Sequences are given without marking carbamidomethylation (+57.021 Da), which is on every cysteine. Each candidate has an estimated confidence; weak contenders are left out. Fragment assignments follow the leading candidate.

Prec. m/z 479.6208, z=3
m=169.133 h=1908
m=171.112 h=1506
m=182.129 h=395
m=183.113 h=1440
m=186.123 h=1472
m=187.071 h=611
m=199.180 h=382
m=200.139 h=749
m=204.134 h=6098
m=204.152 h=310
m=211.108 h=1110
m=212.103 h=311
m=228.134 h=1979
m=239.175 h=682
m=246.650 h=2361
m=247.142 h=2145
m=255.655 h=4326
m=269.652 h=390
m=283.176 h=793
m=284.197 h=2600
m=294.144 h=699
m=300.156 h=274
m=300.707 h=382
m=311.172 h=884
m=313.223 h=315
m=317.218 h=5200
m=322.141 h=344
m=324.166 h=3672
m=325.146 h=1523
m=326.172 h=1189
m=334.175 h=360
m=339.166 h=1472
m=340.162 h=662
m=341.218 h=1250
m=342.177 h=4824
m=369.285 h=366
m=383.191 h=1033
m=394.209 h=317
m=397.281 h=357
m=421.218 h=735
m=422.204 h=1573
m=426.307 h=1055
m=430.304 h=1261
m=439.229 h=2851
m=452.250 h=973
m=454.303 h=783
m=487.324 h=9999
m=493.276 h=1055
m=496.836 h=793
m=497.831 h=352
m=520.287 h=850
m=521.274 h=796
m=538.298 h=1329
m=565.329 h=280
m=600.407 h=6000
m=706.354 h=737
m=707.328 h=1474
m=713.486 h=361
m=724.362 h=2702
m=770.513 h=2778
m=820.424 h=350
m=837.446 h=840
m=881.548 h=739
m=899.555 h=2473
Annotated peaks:
- int(GL), 171.112
- y_2-H2O, 186.123
- int(EG), 187.071
- a_2, 200.139
- y_2, 204.134
- b_2-NH3, 211.108
- int(NP), 212.103
- b_2, 228.134
- int(GLL), 284.197
- int(EGL), 300.156
- y_6^2+, 300.707
- int(VNP), 311.172
- y_3, 317.218
- b_3-H2O, 324.166
- int(PVE), 326.172
- int(GLLG), 341.218
- b_3, 342.177
- int(PVEG), 383.191
- int(LLGL), 397.281
- b_4-H2O, 421.218
- b_4-NH3, 422.204
- y_4, 430.304
- b_4, 439.229
- y_5, 487.324
- b_5-H2O, 520.287
- b_5-NH3, 521.274
- b_5, 538.298
- y_6, 600.407
- b_7-H2O, 706.354
- b_7-NH3, 707.328
- y_7, 713.486
- b_7, 724.362
- y_8, 770.513
- b_8-NH3, 820.424
- b_8, 837.446
- y_9-H2O, 881.548
- y_9, 899.555
Top candidate: QVNPVEGLLGLLGK, near certain
Elemental formula: C65H113N17O19
Calculated monoisotopic mass: 1435.8399 Da
Precursor error: +0.5 ppm
Intensity explained: 73%
Backbone bonds with an ion: 11 of 13
Observed mass: 1435.841 Da

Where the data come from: Species in the dataset: Alteromonas macleodii and Ruegeria pomeroyi DSS-3. Sample details: strain: DSS-3; material: cells; medium: acetate. The digest was prepared with trypsin. Recorded on Orbitrap Fusion.